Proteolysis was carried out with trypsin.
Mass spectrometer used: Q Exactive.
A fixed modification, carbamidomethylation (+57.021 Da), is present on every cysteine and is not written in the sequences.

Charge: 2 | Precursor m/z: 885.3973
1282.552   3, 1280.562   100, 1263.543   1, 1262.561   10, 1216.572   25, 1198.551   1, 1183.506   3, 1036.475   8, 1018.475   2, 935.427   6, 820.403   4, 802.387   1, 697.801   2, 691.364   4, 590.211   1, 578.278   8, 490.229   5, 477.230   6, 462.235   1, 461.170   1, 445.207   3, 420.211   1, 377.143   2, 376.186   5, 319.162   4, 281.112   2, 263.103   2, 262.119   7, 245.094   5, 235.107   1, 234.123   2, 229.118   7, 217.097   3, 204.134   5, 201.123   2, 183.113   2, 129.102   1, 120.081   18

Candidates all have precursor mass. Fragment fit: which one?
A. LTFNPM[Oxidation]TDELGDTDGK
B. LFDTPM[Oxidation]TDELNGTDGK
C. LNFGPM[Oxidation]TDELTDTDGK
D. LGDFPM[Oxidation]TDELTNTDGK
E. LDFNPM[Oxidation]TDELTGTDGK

E fits best.

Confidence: near certain
Fragment assignments: immonium F = 120.081, y1-H2O = 129.102, a2 = 201.123, y2 = 204.134, b2 = 229.118, int. FN-CO = 234.123, int. DF-CO = 235.107, int. PM[Oxidation] = 245.094, int. FN = 262.119, int. DF = 263.103, y3 = 319.162, b3 = 376.186, int. DFN = 377.143, y4 = 420.211, int. PM[Oxidation]TD = 461.170, a4 = 462.235, y5 = 477.230, b4 = 490.229, y6 = 578.278, int. PM[Oxidation]TDE = 590.211, y7 = 691.364, y13 2+ = 697.801, y8-H2O = 802.387, y8 = 820.403, y9 = 935.427, y10-H2O = 1018.475, y10 = 1036.475, y11 = 1183.506, y12-CH4SO = 1216.572, y12-H2O = 1262.561, y12-NH3 = 1263.543, y12 = 1280.562